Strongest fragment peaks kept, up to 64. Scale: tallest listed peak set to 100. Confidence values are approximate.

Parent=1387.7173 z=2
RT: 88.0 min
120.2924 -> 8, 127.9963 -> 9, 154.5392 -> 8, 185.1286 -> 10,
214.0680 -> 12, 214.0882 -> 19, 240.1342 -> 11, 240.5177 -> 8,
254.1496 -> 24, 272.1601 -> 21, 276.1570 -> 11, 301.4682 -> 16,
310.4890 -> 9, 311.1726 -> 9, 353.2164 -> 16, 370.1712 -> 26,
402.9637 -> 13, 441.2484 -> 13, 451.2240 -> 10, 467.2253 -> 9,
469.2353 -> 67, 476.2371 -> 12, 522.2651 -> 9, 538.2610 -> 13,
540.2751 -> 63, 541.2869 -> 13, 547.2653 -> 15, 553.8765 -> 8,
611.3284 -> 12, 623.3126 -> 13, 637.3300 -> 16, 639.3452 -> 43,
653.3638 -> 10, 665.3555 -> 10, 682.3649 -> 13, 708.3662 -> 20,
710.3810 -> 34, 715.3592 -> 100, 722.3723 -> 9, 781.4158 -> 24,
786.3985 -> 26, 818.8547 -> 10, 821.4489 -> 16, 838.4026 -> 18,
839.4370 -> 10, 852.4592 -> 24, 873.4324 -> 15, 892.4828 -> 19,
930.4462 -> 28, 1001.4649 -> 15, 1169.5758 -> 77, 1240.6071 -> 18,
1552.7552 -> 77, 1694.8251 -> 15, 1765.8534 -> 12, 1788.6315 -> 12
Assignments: 276.1570 = y(2), 476.2371 = y(4), 547.2653 = y(5), 715.3592 = y(7), 786.3985 = y(8), 873.4324 = y(9), 930.4462 = y(10), 1169.5758 = y(13), 1240.6071 = y(14), 1552.7552 = y(18), 1694.8251 = y(20), 1765.8534 = y(21), 185.1286 = b(2), 272.1601 = b(3), 254.1496 = b(3)-H2O, 353.2164 = b(4)-H2O, 722.3723 = b(9)-H2O, 821.4489 = b(10)-H2O, 892.4828 = b(11)-H2O, 240.1342 = int AAP, 311.1726 = int AAAP, 370.1712 = int PSGGA, 469.2353 = int PSGGAV
Proposed peptides:
1) LASVPSGGAVAVAAAPGSAAPAAGSAPAAAEEK: 0.90
Modified residues: none
Elemental formula: C119H196N34O42
Theoretical neutral mass: 2773.4246 Da
Intensity explained: 55%
Cleavages seen: 14 of 32
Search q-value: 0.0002
Neutral mass: 2773.420 Da
Residues the ladder does not order: L1-A2, V4-V12, P16-A19, P21-A23, P27-A28, A30-E31, E32-K33

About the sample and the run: Sample organism: Sus scrofa domesticus. Peptides were produced with trypsin as the protease. Spectra were recorded on Q Exactive HF using HCD fragmentation.